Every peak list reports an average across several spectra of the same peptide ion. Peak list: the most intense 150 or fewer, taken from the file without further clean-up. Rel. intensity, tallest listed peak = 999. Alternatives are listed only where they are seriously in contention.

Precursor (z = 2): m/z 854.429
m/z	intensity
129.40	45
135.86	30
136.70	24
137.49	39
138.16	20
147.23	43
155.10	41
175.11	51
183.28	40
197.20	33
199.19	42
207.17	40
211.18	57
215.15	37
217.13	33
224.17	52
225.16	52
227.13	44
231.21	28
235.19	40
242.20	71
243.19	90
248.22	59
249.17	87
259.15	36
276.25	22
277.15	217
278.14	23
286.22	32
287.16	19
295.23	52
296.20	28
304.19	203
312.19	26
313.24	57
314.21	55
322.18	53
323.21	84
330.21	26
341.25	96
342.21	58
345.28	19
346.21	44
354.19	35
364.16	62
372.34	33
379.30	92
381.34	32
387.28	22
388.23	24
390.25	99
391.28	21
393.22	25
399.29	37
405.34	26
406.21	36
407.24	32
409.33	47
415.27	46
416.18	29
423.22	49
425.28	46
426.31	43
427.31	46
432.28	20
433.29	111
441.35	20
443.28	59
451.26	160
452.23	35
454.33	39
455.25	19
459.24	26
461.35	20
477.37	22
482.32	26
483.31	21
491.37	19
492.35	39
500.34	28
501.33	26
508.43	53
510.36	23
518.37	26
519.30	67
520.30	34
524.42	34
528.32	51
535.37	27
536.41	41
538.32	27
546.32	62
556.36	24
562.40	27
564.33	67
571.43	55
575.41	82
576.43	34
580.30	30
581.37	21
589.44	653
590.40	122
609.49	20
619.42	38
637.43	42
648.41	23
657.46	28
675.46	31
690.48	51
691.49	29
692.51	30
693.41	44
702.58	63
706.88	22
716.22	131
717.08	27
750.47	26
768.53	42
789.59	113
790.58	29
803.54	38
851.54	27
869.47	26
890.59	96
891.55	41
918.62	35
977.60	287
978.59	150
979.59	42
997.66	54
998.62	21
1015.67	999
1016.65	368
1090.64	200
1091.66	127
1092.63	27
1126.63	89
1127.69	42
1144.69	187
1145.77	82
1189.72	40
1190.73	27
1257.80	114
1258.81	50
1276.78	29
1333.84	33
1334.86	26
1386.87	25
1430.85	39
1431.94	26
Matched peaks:
1015.67	y9
589.44	y5
1016.65	y9 isotope
304.19	b3-H2O
1144.69	y10
451.26	b4
590.40	y5 isotope
1257.80	y11
789.59	y7
433.29	b4-H2O
379.30	y3
1126.63	y10-H2O
1145.77	y10 isotope
564.33	b5
702.58	y6
546.32	b5-H2O
248.22	y2
571.43	y5-H2O
997.66	y9-H2O
322.18	b3
175.11	b2
1258.81	y11 isotope
693.41	b6
536.41	a5
492.35	y4
452.23	b4 isotope
918.62	y8
675.46	b6-H2O
231.21	y2-NH3
1386.87	y12
Putative IDs:
1. SSFELEPESLPLMTK: 99%
PTMs: none
Molecular formula: C76H122N16O26S
Bonds covered: 12 of 14
Order taken from the database: T14-K15

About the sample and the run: Sample origin: Zea mays. Peptide fragmentation: HCD. Expect fragment mass errors of up to 0.5 m/z.